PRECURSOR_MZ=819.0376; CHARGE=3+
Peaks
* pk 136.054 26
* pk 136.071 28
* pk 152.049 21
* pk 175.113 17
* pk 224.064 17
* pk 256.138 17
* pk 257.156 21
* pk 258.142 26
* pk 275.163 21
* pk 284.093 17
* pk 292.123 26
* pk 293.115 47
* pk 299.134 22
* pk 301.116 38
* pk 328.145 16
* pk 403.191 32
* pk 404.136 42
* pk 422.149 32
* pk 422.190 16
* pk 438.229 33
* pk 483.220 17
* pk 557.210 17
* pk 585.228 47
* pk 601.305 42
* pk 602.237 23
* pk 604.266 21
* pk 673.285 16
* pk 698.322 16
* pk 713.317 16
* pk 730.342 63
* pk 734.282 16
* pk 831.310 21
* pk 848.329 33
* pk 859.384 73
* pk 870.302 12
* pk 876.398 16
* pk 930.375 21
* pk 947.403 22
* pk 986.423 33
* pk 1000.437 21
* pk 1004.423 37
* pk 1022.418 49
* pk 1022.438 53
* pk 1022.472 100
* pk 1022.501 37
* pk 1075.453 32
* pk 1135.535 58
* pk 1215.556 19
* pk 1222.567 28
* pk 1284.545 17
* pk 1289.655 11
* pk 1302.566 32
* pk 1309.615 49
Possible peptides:
- NGEW[Trp->Kynurenin]QNDVGAASSIYEEYYQK (0.85)
Molecular formula: C107H151N27O40
Precursor error: +12.1 ppm
From protein: Spermidine/putrescine-binding periplasmic protein (potD, P0AFK9)
Protein positions: 323-343
Peak identities:
m/z 258.142: y2-NH3
m/z 284.093: b3-NH3
m/z 293.115: int YE
m/z 301.116: b3
m/z 438.229: y3
m/z 601.305: y4
m/z 713.317: y5-NH3
m/z 730.342: y5
m/z 831.310: b7-NH3
m/z 848.329: b7
m/z 859.384: y6
m/z 930.375: b8-NH3
m/z 947.403: b8
m/z 1004.423: b9
m/z 1022.438: y7
m/z 1075.453: b10
m/z 1135.535: y8
m/z 1222.567: y9
m/z 1302.566: b13-H2O
m/z 1309.615: y10

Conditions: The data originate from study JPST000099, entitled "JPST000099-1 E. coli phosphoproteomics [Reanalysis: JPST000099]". Source species: Escherichia coli. Recorded for this sample: extract: phosphopeptide enrichment. Enzyme used for proteolysis: trypsin. The peptides were measured on TripleTOF 5600.